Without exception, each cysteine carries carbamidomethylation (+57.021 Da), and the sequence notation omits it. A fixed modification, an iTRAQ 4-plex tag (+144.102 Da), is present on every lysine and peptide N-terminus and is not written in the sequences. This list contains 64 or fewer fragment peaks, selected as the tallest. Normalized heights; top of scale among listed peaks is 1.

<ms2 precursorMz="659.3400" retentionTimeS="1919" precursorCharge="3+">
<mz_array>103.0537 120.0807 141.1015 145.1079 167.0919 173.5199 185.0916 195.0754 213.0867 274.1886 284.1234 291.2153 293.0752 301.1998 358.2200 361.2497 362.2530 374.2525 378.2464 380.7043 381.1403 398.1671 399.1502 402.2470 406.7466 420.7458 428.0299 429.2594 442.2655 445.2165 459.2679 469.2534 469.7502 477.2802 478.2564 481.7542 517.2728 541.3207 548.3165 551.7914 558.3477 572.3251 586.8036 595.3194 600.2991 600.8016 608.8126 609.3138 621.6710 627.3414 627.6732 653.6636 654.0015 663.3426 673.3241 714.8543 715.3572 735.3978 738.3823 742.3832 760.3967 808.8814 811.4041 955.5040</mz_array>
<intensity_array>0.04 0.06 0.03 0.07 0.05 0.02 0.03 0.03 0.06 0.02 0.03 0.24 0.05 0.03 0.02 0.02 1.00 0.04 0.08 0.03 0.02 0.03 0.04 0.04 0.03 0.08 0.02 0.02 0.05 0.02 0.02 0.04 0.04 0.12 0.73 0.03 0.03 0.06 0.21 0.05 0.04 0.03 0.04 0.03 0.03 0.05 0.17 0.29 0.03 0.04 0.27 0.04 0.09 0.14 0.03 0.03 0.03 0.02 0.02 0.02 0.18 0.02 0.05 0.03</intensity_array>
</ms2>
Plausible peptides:
1. GTVRPANDFNPDADAK - very high, 99%
Modifications: only the fixed ones | Precursor mass error: -1.1 ppm | Bond coverage: 11 of 15 | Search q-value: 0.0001 | Precursor neutral mass: 1974.998 Da | Order not shown by the fragments: G1-V3, P5-N7
Peak labels: 120.08: immonium F | 145.11: whole tag | 185.09: internal PD-CO | 213.09: internal PD | 274.19: y(1)-NH3 | 284.12: internal PDA | 291.22: y(1) | 362.25: y(2) | 374.25: a(3) | 380.70: y(6) 2+ | 398.17: internal PAND | 399.15: internal PDAD | 402.25: b(3) | 420.75: b(7) 2+ | 459.27: y(3)-H2O | 469.25: b(8)-H2O 2+ | 469.75: b(8)-NH3 2+ | 477.28: y(3) | 478.26: b(8) 2+ | 541.32: b(4)-NH3 | 548.32: y(4) | 551.79: b(9) 2+ | 558.35: b(4) | 600.30: b(10)-NH3 2+ | 608.81: b(10) 2+ | 653.66: precursor-NH3 3+ | 663.34: y(5) | 714.85: b(12) 2+ | 715.36: b(12) 2+ isotope | 742.38: y(6)-H2O | 760.40: y(6) | 955.50: b(8)

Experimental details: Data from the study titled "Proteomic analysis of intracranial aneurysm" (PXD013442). Organism(s): Homo sapiens. Sample details: material: brain vessel tissue; groups in itraq mix: control and three intracranial aneurysm subgroups (pooled). Enzymatic digestion was performed using trypsin. How were the spectra acquired? On LTQ Orbitrap, using HCD.